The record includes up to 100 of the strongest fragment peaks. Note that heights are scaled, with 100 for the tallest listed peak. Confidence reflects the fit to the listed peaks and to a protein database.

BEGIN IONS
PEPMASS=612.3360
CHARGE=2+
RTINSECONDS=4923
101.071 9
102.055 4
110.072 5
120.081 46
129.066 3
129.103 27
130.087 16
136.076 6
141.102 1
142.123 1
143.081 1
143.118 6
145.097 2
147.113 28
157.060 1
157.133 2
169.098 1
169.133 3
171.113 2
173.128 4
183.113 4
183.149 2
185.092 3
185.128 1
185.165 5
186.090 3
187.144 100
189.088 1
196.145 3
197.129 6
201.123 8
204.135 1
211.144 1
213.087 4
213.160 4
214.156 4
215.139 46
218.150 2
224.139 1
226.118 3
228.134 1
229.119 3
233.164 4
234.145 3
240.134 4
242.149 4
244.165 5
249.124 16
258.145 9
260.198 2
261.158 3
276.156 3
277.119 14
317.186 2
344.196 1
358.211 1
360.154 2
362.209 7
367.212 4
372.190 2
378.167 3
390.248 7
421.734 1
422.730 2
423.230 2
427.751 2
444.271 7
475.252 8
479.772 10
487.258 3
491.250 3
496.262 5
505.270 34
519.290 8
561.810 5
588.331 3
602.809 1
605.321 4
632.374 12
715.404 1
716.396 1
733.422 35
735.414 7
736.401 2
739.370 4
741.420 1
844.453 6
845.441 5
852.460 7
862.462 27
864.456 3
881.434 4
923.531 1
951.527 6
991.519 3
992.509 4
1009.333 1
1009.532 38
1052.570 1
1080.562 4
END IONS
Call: TLFETIERSK
Confidence in the match: 99%
Other candidates: none close
Elemental formula: C54H90N14O18 | Theoretical neutral mass: 1222.6558 Da | Precursor error: +1.4 ppm | Explained intensity: 72% | Protein: Dimethyladenosine transferase 2, mitochondrial (TFB2M, Q9H5Q4) | Taxon: Homo sapiens | Neutral mass: 1222.657 Da
Peak annotations: 102.055 is E immonium | 120.081 is F immonium | 129.103 is y1-H2O | 130.087 is y1-NH3 | 147.113 is y1 | 187.144 is a2 | 197.129 is b2-H2O | 215.139 is b2 | 233.164 is int. LF-CO | 234.145 is y2 | 249.124 is int. FE-CO | 261.158 is int. LF | 277.119 is int. FE | 344.196 is b3-H2O | 358.211 is y6-H2O++ | 360.154 is int. FET-H2O | 362.209 is b3 | 367.212 is y6++ | 378.167 is int. FET | 390.248 is y3 | 422.730 is y7-H2O++ | 487.258 is b8-NH3++ | 491.250 is b4 | 496.262 is y8-H2O++ | 505.270 is y8++ | 519.290 is y4 | 561.810 is y9++ | 632.374 is y5 | 715.404 is y6-H2O | 716.396 is y6-NH3 | 733.422 is y6 | 844.453 is y7-H2O | 845.441 is y7-NH3 | 862.462 is y7 | 991.519 is y8-H2O | 992.509 is y8-NH3 | 1009.532 is y8

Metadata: Species of origin: Homo sapiens. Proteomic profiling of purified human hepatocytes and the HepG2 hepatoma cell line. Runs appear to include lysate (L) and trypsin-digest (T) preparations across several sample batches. Digest: trypsin. Tandem mass spectra were obtained by HCD.